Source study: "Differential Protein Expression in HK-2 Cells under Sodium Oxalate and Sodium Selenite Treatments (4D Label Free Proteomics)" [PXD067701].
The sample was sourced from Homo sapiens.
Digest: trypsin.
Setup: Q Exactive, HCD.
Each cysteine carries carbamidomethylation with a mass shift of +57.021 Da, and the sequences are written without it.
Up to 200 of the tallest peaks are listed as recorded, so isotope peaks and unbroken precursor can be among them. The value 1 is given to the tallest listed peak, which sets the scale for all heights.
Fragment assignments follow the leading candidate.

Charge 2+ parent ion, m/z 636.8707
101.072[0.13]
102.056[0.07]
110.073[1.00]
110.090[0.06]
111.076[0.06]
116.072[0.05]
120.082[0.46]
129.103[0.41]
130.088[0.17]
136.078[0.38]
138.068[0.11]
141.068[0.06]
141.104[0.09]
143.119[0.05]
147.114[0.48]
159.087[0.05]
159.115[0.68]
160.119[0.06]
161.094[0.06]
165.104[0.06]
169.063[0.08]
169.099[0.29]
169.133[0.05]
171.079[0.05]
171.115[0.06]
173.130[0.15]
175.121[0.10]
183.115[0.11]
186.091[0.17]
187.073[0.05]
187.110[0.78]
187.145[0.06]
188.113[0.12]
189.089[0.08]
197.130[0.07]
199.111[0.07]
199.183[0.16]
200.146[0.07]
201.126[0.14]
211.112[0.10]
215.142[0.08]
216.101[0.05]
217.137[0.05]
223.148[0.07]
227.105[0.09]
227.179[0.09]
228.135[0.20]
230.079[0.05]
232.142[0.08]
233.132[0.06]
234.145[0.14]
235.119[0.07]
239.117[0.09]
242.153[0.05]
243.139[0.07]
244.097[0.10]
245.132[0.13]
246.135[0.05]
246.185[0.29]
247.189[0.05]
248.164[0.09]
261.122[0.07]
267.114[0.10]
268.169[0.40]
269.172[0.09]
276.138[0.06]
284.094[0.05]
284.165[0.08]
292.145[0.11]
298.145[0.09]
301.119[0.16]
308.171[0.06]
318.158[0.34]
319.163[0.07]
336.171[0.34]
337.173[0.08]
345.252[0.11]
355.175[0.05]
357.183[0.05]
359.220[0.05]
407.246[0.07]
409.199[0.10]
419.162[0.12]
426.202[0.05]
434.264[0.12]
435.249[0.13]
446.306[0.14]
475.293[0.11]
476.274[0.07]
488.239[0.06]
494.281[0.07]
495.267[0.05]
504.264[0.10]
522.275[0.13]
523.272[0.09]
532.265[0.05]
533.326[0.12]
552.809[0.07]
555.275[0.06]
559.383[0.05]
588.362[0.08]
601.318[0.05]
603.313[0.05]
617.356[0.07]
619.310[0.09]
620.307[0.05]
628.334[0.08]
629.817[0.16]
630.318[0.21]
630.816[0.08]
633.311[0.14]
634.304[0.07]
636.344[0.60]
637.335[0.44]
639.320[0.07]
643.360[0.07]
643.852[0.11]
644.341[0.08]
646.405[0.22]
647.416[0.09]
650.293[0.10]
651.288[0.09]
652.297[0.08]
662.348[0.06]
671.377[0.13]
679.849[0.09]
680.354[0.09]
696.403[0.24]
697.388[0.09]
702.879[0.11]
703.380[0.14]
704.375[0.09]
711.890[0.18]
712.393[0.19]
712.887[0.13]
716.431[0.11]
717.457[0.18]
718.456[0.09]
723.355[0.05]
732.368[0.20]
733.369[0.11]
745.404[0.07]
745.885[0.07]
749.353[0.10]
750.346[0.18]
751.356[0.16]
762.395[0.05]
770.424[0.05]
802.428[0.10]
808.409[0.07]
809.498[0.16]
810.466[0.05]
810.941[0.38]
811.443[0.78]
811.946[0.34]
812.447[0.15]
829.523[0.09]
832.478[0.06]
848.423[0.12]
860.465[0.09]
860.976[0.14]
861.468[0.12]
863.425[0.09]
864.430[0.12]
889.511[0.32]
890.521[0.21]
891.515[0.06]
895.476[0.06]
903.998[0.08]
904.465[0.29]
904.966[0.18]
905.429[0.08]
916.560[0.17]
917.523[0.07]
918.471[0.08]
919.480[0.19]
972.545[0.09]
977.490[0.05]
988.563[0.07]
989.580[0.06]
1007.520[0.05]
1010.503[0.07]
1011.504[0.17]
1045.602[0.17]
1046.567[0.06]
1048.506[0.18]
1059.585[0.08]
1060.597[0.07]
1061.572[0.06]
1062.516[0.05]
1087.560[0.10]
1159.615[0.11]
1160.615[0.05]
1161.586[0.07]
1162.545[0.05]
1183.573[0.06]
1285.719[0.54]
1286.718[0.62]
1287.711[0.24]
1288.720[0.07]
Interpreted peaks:
- y1, 147.114
- y2, 248.164
- y4, 475.293
- y6, 716.431
- y7, 829.523
- y8, 916.560
- y9, 1045.602
- b2, 228.135
- b3, 357.183
- y1-H2O, 129.103
- y1-NH3, 130.088
- b2-NH3, 211.112
- b4-H2O, 426.202
- b8-NH3, 895.476
- a2, 200.146
- imm Q, 101.072
- imm E, 102.056
Assignment: INESLQLNLTK
Confidence: 90%
Chemical formula: C55H97N15O19 | Calculated mass: 1271.7085 Da | Precursor error: +14.4 ppm | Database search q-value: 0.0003 | Source protein: Microtubule-associated protein RP/EB family member 1 (MAPRE1, Q15691) | Protein positions: 24-34 | Measured neutral mass: 1271.727 Da | Specificity: one end was not made by the enzyme